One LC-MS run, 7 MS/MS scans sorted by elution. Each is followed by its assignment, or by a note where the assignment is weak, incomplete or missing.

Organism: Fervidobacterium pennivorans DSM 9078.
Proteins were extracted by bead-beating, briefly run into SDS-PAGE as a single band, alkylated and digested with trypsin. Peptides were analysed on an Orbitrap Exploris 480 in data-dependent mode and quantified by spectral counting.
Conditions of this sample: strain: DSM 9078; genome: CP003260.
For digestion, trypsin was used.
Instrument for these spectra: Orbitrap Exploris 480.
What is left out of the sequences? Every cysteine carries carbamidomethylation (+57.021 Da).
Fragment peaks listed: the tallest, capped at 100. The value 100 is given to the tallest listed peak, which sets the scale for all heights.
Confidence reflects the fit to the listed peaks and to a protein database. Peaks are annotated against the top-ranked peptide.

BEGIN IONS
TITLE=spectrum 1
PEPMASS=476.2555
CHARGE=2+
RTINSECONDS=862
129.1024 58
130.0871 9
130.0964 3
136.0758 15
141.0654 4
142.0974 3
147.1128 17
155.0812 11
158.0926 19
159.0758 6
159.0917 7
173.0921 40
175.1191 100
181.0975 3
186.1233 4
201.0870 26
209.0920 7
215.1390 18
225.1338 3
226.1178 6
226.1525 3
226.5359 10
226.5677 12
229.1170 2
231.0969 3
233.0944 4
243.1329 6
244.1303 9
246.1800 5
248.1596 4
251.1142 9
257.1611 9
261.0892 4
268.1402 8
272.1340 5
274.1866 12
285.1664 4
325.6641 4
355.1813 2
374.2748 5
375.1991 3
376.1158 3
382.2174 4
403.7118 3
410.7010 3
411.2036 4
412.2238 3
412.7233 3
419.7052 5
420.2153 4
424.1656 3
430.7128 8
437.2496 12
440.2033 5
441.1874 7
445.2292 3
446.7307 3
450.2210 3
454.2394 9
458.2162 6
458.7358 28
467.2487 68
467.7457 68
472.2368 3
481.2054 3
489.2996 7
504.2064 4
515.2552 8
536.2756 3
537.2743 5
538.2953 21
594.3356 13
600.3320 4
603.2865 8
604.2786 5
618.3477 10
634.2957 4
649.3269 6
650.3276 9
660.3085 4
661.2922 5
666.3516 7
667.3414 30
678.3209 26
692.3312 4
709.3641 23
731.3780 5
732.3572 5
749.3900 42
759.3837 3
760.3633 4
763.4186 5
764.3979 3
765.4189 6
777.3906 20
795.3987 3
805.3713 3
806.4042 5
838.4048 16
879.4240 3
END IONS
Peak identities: y1+ at 175.1191, y2+ at 274.1866, y3+ at 437.2496, y4+ at 538.2953, y5+ at 667.3414, y6++ at 412.2238, b2+ at 285.1664, b4+ at 515.2552, b5+ at 678.3209, b6+ at 777.3906, y1-NH3+ at 158.0926, y2-NH3+ at 257.1611, y5-H2O+ at 649.3269, y5-NH3++ at 325.6641, y6-NH3+ at 806.4042, y6-NH3++ at 403.7118, b2-NH3+ at 268.1402, b5-H2O+ at 660.3085, b5-NH3+ at 661.2922, b6-H2O+ at 759.3837, b6-NH3+ at 760.3633, a5+ at 650.3276, a6+ at 749.3900, p-H2O++ at 467.2487, p-NH3++ at 467.7457, ET internal at 231.0969, immonium Y at 136.0758, y6++ M+1 at 412.7233
Possible identities:
* QRETYVR [0.99]
Molecular formula: C40H66N14O13; Calculated monoisotopic mass: 950.4934 Da

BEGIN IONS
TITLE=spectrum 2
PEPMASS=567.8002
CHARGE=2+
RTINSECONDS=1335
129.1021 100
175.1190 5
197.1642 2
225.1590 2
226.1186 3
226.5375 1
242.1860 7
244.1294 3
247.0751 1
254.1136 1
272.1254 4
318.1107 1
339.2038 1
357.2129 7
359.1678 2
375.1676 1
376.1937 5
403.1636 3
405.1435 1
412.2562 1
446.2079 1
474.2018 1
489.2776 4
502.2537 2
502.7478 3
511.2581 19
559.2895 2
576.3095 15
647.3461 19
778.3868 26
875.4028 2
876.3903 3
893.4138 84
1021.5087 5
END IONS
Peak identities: y1+ at 175.1190, y3+ at 376.1937, y4+ at 489.2776, y5+ at 576.3095, y6+ at 647.3461, y7+ at 778.3868, y8+ at 893.4138, y9+ at 1021.5087, y9++ at 511.2581, b2+ at 242.1860, b3+ at 357.2129, b5+ at 559.2895, y3-NH3+ at 359.1678, y8-H2O+ at 875.4028, y8-NH3+ at 876.3903, y9-H2O++ at 502.2537, y9-NH3++ at 502.7478, b2-NH3+ at 225.1590, b3-H2O+ at 339.2038, KD internal at 244.1294, DM internal at 247.0751, DMA internal at 318.1107, KDM internal at 375.1676, DMAS internal at 405.1435, KDMA internal at 446.2079
Possible identities:
* IKDMASISNR [0.99]
Molecular formula: C46H83N15O16S; Calculated monoisotopic mass: 1133.5863 Da

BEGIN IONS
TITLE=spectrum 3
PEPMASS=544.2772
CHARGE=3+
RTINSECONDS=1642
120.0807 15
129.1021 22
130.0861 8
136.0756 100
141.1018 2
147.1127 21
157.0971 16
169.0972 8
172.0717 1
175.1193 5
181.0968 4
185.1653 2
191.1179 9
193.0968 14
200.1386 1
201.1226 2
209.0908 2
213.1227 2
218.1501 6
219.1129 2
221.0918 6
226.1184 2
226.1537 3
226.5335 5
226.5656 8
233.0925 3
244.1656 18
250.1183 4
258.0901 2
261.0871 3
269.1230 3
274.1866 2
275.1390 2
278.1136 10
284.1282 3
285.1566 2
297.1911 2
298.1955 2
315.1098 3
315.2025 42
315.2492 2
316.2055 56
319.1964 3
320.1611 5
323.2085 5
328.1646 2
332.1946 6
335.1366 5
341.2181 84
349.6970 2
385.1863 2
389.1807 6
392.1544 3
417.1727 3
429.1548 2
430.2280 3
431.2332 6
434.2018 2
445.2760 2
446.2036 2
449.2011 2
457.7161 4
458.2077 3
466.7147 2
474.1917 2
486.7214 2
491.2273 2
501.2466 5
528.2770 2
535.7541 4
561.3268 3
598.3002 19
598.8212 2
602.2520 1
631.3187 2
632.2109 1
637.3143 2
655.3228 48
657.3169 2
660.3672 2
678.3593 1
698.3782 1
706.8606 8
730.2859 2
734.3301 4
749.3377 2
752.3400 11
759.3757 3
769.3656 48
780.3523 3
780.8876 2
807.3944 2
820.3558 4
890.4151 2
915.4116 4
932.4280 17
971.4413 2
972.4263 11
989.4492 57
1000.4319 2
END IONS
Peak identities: y1+ at 147.1127, y2+ at 218.1501, y3+ at 319.1964, y5+ at 561.3268, y6+ at 698.3782, y6++ at 349.6970, y10++ at 598.8212, y12++ at 706.8606, b2+ at 219.1129, b7+ at 820.3558, b9++ at 535.7541, y1-H2O+ at 129.1021, y1-NH3+ at 130.0861, y2-H2O+ at 200.1386, y2-NH3+ at 201.1226, y4-H2O+ at 430.2280, b4-H2O+ at 417.1727, a2+ at 191.1179, immonium F at 120.0807
Possible identities:
* AFSENRDIHLETAK [0.90]
Molecular formula: C70H111N21O24; Calculated monoisotopic mass: 1629.8111 Da
Probable second peptide in the scan: VGYNGPCPPK, charge 2, m/z 544.76; its peaks: b2+ at 157.0971, y2+ at 244.1656, b3+ at 320.1611, y3+ at 341.2181, b4+ at 434.2018, b5+ at 491.2273, y4+ at 501.2466, y5+ at 598.3002, y6+ at 655.3228, y7+ at 769.3656, y8+ at 932.4280, y9+ at 989.4492

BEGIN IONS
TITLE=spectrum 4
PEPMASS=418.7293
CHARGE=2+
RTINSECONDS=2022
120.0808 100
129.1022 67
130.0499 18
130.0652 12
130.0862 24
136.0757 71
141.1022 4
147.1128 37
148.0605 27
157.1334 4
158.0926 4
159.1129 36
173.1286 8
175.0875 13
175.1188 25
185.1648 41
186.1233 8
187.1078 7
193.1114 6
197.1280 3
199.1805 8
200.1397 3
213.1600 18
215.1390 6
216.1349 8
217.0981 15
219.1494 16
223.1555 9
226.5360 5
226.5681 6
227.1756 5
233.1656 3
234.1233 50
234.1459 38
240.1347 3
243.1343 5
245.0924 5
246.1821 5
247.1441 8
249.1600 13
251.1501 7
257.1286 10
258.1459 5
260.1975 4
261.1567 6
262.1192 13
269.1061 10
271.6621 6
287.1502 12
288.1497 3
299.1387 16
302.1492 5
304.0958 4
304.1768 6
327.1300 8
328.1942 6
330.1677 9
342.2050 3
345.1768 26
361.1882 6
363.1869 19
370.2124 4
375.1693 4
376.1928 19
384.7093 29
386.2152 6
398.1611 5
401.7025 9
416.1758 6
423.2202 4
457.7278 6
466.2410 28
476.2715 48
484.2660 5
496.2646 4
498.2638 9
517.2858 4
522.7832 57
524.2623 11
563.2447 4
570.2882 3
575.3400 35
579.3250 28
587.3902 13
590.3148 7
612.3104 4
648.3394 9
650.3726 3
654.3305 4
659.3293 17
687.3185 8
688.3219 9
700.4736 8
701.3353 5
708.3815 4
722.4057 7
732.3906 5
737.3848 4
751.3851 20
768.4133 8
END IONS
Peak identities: y1+ at 147.1128, y2+ at 234.1459, y3+ at 363.1869, y4+ at 476.2715, y5+ at 575.3400, y6+ at 722.4057, b2+ at 262.1192, b3+ at 361.1882, y1-H2O+ at 129.1022, y1-NH3+ at 130.0862, y2-H2O+ at 216.1349, y3-H2O+ at 345.1768, b2-NH3+ at 245.0924, a2+ at 234.1233, IES internal at 330.1677, VIE internal at 342.2050, immonium F at 120.0808
Possible identities:
* NFVIESK [0.99]
Molecular formula: C38H61N9O12; Calculated monoisotopic mass: 835.4440 Da

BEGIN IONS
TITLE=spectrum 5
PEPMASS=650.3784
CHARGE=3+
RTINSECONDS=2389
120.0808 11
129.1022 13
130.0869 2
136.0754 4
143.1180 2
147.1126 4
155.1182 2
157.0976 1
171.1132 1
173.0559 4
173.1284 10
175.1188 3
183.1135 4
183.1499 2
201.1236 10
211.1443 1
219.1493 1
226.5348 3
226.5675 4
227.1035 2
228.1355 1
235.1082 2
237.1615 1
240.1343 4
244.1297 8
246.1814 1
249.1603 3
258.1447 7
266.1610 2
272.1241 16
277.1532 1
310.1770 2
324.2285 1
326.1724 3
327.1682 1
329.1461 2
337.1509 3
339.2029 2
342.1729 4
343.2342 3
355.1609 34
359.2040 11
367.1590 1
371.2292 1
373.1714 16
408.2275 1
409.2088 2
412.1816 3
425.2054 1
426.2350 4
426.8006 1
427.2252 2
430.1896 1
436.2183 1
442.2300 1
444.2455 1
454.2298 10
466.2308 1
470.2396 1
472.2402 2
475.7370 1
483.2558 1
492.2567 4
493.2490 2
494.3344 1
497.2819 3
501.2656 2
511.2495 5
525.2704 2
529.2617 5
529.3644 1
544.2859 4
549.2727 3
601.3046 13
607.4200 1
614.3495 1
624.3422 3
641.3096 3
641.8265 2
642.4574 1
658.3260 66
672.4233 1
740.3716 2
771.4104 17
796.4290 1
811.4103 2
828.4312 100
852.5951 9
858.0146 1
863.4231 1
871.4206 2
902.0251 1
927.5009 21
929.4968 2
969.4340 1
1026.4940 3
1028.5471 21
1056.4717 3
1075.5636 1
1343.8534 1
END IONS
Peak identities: y1+ at 147.1126, y2+ at 246.1814, y5+ at 529.3644, y6+ at 642.4574, y8+ at 852.5951, y8++ at 426.8006, y12+ at 1343.8534, y12++ at 672.4233, y15++ at 858.0146, b2+ at 235.1082, b8+ at 969.4340, b9++ at 549.2727, b16++ at 902.0251, y1-H2O+ at 129.1022, y1-NH3+ at 130.0869, immonium F at 120.0808
Possible identities:
* FSDQKPEHKPIILGIVK [0.90]
Molecular formula: C91H149N23O24; Calculated monoisotopic mass: 1948.1146 Da
Probable second peptide in the scan: DGVTVGIGGGQPSR, charge 2, m/z 650.34; its peaks: b2+ at 173.0559, y1+ at 175.1188, b3+ at 272.1241, y3+ at 359.2040, b4+ at 373.1714, b5+ at 472.2402, b6+ at 529.2617, y5+ at 544.2859, y6+ at 601.3046, y7+ at 658.3260, y8+ at 771.4104, y9+ at 828.4312, y10+ at 927.5009, y11+ at 1028.5471

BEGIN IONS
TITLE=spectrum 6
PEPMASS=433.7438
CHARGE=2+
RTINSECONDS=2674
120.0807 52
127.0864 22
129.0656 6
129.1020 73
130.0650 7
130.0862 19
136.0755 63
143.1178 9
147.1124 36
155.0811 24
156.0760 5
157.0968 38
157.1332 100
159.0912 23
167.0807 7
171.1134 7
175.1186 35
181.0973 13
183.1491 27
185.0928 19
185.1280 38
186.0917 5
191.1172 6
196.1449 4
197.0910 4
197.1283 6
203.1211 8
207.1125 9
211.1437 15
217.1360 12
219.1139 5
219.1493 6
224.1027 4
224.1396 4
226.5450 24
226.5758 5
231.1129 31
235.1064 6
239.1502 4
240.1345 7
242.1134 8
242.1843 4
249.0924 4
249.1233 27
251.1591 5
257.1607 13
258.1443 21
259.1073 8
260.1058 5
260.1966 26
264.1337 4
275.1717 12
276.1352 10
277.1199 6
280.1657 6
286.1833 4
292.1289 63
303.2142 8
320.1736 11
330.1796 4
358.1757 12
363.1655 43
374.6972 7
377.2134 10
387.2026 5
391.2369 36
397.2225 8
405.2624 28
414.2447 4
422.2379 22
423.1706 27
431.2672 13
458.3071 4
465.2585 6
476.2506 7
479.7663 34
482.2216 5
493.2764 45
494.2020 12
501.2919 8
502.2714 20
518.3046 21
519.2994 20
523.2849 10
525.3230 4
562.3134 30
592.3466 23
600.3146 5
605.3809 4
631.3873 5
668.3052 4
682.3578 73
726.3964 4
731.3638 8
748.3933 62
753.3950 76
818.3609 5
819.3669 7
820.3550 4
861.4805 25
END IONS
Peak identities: y1+ at 147.1124, y2+ at 260.1966, y3+ at 391.2369, y4+ at 519.2994, y5+ at 682.3578, y6+ at 753.3950, b2+ at 185.1280, b4+ at 476.2506, y1-H2O+ at 129.1020, y1-NH3+ at 130.0862, y2-H2O+ at 242.1843, y4-NH3+ at 502.2714, b3-H2O+ at 330.1796, a2+ at 157.1332, AYQ internal at 363.1655, YQM internal at 423.1706, immonium Y at 136.0755
Possible identities:
* LAYQMLK [0.99]
Molecular formula: C40H67N9O10S; Calculated monoisotopic mass: 865.4732 Da

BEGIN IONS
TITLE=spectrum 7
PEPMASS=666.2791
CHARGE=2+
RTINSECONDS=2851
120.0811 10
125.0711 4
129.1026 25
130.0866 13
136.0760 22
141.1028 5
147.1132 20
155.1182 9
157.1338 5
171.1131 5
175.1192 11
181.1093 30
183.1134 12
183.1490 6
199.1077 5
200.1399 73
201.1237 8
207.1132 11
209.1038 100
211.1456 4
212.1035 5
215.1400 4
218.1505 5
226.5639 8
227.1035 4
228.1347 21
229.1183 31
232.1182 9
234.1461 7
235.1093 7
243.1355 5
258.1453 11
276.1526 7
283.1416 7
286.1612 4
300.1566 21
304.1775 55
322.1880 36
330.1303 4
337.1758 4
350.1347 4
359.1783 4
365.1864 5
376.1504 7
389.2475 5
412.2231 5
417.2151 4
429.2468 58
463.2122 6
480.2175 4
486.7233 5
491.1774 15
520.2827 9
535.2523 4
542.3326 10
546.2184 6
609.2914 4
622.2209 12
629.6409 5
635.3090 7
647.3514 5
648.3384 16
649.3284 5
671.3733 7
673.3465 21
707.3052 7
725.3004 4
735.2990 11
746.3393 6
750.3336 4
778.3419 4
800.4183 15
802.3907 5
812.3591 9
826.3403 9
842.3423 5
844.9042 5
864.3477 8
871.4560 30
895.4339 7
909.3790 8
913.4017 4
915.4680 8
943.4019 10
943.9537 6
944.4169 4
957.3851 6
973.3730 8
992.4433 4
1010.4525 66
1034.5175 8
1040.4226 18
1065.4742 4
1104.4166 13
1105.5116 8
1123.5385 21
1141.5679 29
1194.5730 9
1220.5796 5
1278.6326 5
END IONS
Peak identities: y1+ at 147.1132, y2+ at 234.1461, y3+ at 365.1864, y4+ at 480.2175, y6+ at 725.3004, y7+ at 826.3403, y8+ at 973.3730, y9+ at 1104.4166, b2+ at 228.1347, b3+ at 359.1783, y1-H2O+ at 129.1026, y1-NH3+ at 130.0866, y8-CH4SO+ at 909.3790, y9-CH4SO+ at 1040.4226, a2+ at 200.1399
Possible identities:
* NIMM(ox)TNMDMSK [0.75]
* NIM(ox)MTNMDMSK [0.10]
Localization is not certain.